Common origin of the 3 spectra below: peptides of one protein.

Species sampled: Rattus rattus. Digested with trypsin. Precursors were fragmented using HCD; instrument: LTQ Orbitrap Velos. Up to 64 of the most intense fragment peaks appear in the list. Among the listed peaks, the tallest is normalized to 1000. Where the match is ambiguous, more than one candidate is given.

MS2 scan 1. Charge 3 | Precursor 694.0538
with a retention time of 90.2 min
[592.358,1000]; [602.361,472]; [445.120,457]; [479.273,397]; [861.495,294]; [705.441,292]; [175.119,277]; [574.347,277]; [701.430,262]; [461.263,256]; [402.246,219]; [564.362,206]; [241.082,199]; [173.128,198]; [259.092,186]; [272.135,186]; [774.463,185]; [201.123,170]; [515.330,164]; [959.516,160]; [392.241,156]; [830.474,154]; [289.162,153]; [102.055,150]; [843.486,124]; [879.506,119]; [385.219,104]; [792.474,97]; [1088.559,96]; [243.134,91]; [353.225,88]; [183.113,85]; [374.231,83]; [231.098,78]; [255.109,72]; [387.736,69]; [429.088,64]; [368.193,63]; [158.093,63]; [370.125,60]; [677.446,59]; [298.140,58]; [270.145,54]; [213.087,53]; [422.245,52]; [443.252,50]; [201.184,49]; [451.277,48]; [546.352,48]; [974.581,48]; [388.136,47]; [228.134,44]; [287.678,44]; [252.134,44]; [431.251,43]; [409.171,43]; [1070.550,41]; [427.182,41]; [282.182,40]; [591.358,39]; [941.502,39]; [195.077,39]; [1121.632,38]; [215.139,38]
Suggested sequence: (itraq8)-SSLISSLEEEVSILNR - 0.99
Ion assignments:
y1	175.119
y2	289.162
y3	402.246
y4	515.330
y5	602.361
y6	701.430
y7	830.474
y8	959.516
y9	1088.559
b1	392.241
b2	479.273
b3	592.358
b4	705.441
b5	792.474
b6	879.506
b8	1121.632
y1-NH3	158.093
y2-NH3	272.135
y3-NH3	385.219
y8-H2O	941.502
y9-H2O	1070.550
b2-H2O	461.263
b3-H2O	574.347
b5-H2O	774.463
b6-H2O	861.495
b7-H2O	974.581
a2	451.277
a3	564.362
a4	677.446
int. SL-CO	173.128
int. SL-H2O	183.113
int. SL	201.123
int. LE-CO	215.139
int. LN	228.134
int. EE-CO	231.098
int. EE-H2O	241.082
int. LE	243.134
int. EE	259.092
int. EEE-H2O	370.125
int. EEE	388.136
immonium E	102.055

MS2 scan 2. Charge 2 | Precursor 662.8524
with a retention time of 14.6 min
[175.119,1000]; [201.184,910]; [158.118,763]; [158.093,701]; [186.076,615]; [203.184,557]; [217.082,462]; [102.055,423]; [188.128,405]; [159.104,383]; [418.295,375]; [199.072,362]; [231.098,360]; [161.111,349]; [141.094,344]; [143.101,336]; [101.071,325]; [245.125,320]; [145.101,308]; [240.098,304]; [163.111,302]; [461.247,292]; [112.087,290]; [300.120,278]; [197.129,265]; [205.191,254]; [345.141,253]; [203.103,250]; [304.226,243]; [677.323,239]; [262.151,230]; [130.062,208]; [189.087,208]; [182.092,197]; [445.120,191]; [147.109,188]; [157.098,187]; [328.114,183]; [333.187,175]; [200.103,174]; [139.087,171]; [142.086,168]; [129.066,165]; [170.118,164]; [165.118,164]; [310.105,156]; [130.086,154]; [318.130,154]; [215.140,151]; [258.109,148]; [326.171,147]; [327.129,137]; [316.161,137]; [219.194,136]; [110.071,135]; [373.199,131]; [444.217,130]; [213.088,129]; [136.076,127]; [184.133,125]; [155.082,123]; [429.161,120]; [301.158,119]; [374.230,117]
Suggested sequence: (itraq8)-LTESEQASR - 0.99
Ion assignments:
y1	175.119
y2	262.151
y3	333.187
y4	461.247
y6	677.323
b1	418.295
y1-NH3	158.093
y2-NH3	245.125
y3-NH3	316.161
y4-NH3	444.217
int. TES-H2O	300.120
int. TES	318.130
int. SEQ-H2O	327.129
int. SEQ	345.141
immonium Q	101.071
immonium E	102.055
immonium R-NH3	112.087

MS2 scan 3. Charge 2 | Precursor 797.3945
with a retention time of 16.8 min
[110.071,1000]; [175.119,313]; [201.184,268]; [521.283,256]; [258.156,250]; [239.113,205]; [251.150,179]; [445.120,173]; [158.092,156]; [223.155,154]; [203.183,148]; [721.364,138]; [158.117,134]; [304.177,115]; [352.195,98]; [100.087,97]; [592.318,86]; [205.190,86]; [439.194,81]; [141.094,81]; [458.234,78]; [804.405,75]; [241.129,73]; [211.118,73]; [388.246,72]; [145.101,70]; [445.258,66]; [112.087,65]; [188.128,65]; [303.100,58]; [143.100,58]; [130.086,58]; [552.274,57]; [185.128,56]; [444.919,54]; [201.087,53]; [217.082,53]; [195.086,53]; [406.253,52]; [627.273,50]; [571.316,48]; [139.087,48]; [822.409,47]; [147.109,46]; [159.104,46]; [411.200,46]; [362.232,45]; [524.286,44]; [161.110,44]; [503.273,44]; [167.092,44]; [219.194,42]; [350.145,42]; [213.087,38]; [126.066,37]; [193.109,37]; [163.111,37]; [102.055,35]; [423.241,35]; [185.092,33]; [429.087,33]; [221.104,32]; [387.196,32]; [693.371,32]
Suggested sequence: (itraq8)-TDAETHLAEM(ox)R - 0.99
Ion assignments:
y1	175.119
b1	406.253
b2	521.283
b3	592.318
b4	721.364
b5	822.409
y1-NH3	158.092
y2-CH4SO	258.156
y3-CH4SO	387.196
y4-CH4SO	458.234
y5-CH4SO	571.316
b2-H2O	503.273
b5-H2O	804.405
a4	693.371
int. THL	352.195
int. AETH	439.194
immonium E	102.055
immonium H	110.071
immonium R-NH3	112.087

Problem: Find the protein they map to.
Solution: Nuclear mitotic apparatus protein 1 (Numa1, F1LW91, Rattus norvegicus).